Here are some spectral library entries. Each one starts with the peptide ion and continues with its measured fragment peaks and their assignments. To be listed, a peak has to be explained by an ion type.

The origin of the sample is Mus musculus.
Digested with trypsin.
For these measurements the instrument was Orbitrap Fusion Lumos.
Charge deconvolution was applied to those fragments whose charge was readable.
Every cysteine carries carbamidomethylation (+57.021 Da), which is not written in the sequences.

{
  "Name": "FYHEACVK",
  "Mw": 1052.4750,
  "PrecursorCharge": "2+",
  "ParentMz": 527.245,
  "mz_values": [110.070,120.080,129.101,130.085,133.042,136.075,147.112,232.075,239.112,246.179,249.097,267.107,283.143,301.128,320.133,338.144,361.116,406.210,430.182,448.196,477.247,498.175,577.238,588.276,606.289,648.272,725.334,743.348,780.314,808.303,906.409],
  "intensity_values": [182,162,131,61,35,198,117,14,21,53,70,77,194,74,27,27,52,64,54,84,178,96,24,43,263,37,23,1000,13,39,158],
  "assignment": ["immonium H","immonium F","y1-18","y1-17","immonium C(cam)","immonium Y","y1","internal AC","internal HE-28","y2","internal HE-18","internal HE","a2","internal YH","internal HEA-18","internal HEA","internal EAC","y3","b3-18","b3","y4","internal HEAC","b4","y5-18","y5","b5","y6-18","y6","a6","b6","y7"]
}
Reliability: confident, 99%